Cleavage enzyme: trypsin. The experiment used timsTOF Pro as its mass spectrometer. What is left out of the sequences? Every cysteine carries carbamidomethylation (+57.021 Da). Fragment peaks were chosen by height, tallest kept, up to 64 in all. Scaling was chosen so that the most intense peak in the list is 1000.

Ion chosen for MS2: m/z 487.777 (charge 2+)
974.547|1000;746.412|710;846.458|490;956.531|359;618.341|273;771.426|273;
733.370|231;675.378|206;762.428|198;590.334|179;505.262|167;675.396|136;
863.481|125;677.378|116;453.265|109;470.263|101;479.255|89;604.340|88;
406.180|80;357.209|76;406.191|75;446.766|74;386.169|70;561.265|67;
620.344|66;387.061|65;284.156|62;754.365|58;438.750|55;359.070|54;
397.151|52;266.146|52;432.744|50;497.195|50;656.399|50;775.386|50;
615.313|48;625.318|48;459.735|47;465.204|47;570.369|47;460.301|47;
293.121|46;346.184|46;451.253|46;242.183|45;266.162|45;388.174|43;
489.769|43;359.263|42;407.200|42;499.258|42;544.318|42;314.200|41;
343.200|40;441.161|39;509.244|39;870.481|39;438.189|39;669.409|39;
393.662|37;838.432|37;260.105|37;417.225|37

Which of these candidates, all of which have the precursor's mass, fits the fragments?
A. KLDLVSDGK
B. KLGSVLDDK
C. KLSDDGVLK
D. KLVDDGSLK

(A)

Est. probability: 99%
Fragment ions:
974.547 precursor
846.458 y8
618.341 y6
771.426 b7
733.370 y7
505.262 y5
453.265 b4-NH3
357.209 b3
406.191 y4
656.399 b6
242.183 b2